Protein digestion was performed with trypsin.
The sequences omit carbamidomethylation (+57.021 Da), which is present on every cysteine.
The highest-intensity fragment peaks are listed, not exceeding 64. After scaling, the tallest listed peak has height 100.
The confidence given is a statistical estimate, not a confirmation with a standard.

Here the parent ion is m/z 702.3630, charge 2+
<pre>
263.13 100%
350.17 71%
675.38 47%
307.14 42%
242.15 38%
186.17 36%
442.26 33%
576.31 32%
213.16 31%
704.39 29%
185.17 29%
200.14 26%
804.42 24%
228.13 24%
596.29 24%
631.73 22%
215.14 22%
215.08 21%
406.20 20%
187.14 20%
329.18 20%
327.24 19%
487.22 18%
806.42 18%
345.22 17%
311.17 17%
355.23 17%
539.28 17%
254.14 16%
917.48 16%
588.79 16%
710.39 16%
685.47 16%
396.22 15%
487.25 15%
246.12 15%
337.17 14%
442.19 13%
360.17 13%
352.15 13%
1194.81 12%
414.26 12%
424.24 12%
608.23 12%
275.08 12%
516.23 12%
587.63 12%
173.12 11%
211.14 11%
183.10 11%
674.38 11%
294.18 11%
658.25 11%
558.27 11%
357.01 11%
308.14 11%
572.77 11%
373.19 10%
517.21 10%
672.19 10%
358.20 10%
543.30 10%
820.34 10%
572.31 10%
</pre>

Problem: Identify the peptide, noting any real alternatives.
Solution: VLCNIEVGLVCK (prob. 99%)

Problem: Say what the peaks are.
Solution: 675.38 -> y6, 307.14 -> y2, 576.31 -> y5, 213.16 -> b2, 185.17 -> a2, 804.42 -> y7, 596.29 -> y10^2, 406.20 -> y3, 487.22 -> b4, 917.48 -> y8, 373.19 -> b3

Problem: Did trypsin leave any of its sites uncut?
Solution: None were missed.

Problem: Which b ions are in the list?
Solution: b2, b3 and b4.

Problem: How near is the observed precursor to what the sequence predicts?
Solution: Expected m/z 702.3729; deviation -14.1 ppm.